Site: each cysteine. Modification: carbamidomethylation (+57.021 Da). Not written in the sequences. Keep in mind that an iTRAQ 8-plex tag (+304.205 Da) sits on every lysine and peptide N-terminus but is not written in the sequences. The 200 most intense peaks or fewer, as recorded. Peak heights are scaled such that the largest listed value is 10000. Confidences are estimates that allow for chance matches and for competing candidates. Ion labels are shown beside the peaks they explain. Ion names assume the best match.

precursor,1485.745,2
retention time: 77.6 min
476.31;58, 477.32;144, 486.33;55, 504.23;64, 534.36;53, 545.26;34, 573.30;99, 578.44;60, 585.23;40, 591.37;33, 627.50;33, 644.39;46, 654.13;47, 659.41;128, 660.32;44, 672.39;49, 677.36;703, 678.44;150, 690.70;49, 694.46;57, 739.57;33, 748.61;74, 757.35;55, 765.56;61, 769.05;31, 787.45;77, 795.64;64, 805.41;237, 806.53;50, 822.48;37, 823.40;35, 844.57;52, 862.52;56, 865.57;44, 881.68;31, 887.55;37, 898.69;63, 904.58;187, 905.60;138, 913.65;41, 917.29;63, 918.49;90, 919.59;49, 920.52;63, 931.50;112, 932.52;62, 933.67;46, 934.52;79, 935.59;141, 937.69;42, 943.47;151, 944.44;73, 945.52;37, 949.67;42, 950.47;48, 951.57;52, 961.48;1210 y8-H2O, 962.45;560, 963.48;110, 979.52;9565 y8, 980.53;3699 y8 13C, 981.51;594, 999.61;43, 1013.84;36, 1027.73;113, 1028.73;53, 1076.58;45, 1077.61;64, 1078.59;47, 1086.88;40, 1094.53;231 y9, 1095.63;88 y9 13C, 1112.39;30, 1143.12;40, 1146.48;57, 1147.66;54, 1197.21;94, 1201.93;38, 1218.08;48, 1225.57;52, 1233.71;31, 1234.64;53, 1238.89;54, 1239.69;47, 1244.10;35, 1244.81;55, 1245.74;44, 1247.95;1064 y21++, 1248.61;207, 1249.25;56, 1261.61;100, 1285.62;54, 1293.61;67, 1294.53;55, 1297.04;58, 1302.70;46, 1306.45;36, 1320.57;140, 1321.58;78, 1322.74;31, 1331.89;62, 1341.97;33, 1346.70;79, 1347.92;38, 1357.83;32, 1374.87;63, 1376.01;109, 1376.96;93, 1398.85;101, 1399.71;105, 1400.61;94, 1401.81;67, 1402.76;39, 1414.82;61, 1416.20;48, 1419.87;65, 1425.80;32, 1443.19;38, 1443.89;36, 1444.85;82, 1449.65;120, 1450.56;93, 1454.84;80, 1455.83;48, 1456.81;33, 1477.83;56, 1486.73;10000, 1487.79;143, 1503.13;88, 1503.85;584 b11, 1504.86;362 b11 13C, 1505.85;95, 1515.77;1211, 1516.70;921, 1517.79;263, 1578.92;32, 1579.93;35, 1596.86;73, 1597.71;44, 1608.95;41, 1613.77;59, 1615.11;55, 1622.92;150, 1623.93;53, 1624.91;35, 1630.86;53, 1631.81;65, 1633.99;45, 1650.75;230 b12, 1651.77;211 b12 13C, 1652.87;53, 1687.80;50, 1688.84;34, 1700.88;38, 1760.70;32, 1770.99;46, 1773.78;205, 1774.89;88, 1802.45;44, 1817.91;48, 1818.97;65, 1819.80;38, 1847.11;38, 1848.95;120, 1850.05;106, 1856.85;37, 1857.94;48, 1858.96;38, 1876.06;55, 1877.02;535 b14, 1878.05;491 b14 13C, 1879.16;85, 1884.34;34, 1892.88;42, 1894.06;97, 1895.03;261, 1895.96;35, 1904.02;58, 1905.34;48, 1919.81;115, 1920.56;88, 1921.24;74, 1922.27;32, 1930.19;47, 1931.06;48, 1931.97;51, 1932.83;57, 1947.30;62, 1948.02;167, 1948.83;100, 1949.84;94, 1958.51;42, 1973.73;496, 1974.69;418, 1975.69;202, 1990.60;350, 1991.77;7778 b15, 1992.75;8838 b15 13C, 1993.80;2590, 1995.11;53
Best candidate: GDTVARPLFLEFPEDPSTW[Dioxidation]SVDR (0.35)
Observed mass: 2969.475 Da

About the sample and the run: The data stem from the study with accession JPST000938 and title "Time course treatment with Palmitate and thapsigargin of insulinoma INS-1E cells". The sample analysed here came from Rattus rattus. The sample: material: INS-1E insulinoma cells; strain: INS-1E. Protease: trypsin. Fragmentation was carried out by CID, with LTQ Orbitrap Velos as the instrument. Fragment tolerance: 0.5 m/z.